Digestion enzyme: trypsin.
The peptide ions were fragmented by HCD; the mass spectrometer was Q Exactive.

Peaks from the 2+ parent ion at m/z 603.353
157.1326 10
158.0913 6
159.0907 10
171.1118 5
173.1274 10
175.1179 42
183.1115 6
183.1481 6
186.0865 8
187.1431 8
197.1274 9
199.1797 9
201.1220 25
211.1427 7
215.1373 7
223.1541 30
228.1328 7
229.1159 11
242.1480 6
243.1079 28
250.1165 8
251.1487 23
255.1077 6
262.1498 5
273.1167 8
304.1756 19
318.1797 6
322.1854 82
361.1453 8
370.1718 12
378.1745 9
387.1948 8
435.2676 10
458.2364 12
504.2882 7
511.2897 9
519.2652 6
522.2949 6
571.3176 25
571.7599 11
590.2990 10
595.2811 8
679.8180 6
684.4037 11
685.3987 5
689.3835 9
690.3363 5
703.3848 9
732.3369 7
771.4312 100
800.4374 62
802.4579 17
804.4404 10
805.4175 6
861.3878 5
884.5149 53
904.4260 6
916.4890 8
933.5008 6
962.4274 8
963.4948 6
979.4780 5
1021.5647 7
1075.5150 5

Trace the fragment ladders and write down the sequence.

The precursor sits at m/z 603.353 with charge 2+, so the neutral mass is 1204.691 Da.

y ions: C-terminus first, starting mass water plus a proton (19.018):
y1 175.1179: +156.1001 = R
y3 387.1948: +212.0769 = possibly D + P (order not shown)
y4 458.2364: +71.0416 = A
y5 571.3176: +113.0812 = L/I
y6 684.4037: +113.0861 = L/I
y7 771.4312: +87.0275 = S
y8 884.5149: +113.0837 = L/I
y9 1021.5647: +137.0498 = H
Last y ion to whole peptide (MH+): 184.13 = possibly A + L/I (order not shown)

b series, read from the N-terminus, starting from a proton (1.007):
b? 322.1854: +321.1781 = unidentified residues
b? 435.2676: +113.0822 = L/I
b? 522.2949: +87.0273 = S

Partial sequence: [gap 184.13]HLSLLA[gap 212.0769]R. Leu and Ile weigh the same, so both are written L.

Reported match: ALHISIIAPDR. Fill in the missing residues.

- AL: calculated 184.121, observed 184.13
- PD: calculated 212.080, observed 212.0769
Peptide mass: 1204.693 Da (calculated).

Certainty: 0.99
Labelled peaks:
mz,ion
157.1326,a2
158.0913,y1-NH3
173.1274,IS-CO internal
175.1179,y1
183.1115,IS-H2O internal
201.1220,IS internal
223.1541,LH-CO internal
251.1487,LH internal
273.1167,y2-NH3
304.1756,b3-H2O
322.1854,b3
370.1718,y3-NH3
387.1948,y3
435.2676,b4
458.2364,y4
504.2882,b5-H2O
511.2897,y9++
522.2949,b5
571.3176,y5
684.4037,y6
771.4312,y7
884.5149,y8
1021.5647,y9